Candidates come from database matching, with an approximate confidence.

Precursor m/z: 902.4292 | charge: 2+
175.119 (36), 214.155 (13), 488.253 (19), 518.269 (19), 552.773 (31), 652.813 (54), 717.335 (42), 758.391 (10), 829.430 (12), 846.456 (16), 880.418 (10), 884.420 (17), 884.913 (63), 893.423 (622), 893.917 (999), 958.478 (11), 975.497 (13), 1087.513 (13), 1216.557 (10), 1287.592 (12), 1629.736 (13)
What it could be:
#1 QLEEAEEEATRANASR, 90%
PTMs: none; Molecular formula: C71H118N24O31; Explained intensity: 96%; Bond coverage: 7 of 15; Protein match: Myosin-10 (MYH10, P35580); Observed mass: 1802.844 Da; Order not fixed by the main ion series: Q1-E3, A5-E6, A9-R11, A12-S15
Labelled peaks:
y1 175.119
a2 214.155
y9^2 488.253
y5 518.269
y10^2 552.773
y12^2 652.813
y13^2 717.335
y7-NH3 758.391
y8-NH3 829.430
y8 846.456
p-H2O^2 893.423
p-NH3^2 893.917
y9-NH3 958.478
y9 975.497
y10-NH3 1087.513
y11-NH3 1216.557
y12-NH3 1287.592
b15 1629.736

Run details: Material from Homo sapiens was analysed. Sample conditions: strain: HEK293T; material: cells; treatment: MAGED2 R446C bait; genotype: MAGED2 R446C. Enzyme used for proteolysis: trypsin. The fragments were produced by HCD.